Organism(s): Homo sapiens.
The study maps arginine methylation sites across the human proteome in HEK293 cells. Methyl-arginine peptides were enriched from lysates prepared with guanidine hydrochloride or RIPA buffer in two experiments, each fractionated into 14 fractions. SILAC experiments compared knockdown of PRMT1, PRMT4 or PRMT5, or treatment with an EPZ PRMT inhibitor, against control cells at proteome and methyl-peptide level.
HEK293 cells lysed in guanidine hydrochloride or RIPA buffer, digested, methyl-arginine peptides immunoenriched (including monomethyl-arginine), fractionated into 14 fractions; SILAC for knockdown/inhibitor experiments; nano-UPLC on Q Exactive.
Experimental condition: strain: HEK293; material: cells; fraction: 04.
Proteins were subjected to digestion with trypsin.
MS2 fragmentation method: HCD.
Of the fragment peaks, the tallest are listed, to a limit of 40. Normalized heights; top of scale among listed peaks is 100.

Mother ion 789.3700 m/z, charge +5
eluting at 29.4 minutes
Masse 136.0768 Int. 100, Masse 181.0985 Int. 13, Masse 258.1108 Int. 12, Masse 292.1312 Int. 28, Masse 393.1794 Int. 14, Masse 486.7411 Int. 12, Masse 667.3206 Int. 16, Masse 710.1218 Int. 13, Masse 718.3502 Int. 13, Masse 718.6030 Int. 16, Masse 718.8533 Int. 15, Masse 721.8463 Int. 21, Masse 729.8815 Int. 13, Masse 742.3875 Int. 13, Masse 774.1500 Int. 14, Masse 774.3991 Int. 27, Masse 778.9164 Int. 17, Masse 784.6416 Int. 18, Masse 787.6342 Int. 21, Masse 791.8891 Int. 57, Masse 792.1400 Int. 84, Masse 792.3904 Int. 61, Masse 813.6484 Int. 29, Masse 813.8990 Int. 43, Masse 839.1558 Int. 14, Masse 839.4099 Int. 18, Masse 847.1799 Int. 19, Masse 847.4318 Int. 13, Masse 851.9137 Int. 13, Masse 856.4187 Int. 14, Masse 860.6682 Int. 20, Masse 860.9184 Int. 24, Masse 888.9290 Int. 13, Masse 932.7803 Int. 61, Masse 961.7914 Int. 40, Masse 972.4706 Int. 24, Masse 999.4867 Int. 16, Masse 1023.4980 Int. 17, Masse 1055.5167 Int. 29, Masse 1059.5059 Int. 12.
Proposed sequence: [-17.0265]-QTYQSTSPALSPTHQNSHYRPSPPHTSPAHQGGSYR
Chance of being right: 0.60
Close rivals: -
Assignments: 667.3206: y6, 972.4706: y9, 486.7411: y9^2, 1059.5059: y10, 932.7803: y25^3, 961.7914: y26^3, 999.4867: y27^3, 1055.5167: y29^3, 393.1794: internal TYQ, 136.0768: Imm-Y